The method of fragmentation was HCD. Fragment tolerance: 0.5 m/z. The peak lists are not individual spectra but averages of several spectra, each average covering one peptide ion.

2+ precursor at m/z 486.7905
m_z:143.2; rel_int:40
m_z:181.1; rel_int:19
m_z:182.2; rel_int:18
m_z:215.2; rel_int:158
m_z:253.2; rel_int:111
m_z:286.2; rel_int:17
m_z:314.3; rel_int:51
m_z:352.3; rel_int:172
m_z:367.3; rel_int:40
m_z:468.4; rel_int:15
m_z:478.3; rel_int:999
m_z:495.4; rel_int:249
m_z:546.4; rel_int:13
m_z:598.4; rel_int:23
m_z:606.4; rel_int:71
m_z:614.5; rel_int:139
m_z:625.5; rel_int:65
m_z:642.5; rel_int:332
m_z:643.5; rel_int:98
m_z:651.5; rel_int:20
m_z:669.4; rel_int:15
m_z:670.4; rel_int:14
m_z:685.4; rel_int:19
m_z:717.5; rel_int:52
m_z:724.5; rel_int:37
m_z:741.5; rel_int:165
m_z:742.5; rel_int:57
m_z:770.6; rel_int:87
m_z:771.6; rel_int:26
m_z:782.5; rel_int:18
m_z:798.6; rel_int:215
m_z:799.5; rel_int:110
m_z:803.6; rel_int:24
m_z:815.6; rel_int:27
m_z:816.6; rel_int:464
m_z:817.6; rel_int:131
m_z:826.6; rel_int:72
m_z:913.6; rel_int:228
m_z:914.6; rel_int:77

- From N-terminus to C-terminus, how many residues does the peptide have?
  A total of 8 residues.

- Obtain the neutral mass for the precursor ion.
  Applying (m/z − 1.00728) × 2 yields 971.566 Da.

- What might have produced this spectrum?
  RLPQFVGR - 0.99

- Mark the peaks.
  y4 478.3
y7 816.6
b5 642.5
b4 495.4
b7 798.6
y6(2+) 352.3
b6 741.5
y2-NH3 215.2
a5 614.5
y7 isotope 817.6
b2-NH3 253.2
b5 isotope 643.5
a7 770.6
y5 606.4
b5-NH3 625.5
b6 isotope 742.5
y3-NH3 314.3
b3 367.3
b6-NH3 724.5

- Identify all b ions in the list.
  b3, b4, b5, b6 and b7.

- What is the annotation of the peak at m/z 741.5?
  The peak at m/z 741.5 is b6: the first 6 residues (RLPQFV), charge 1+.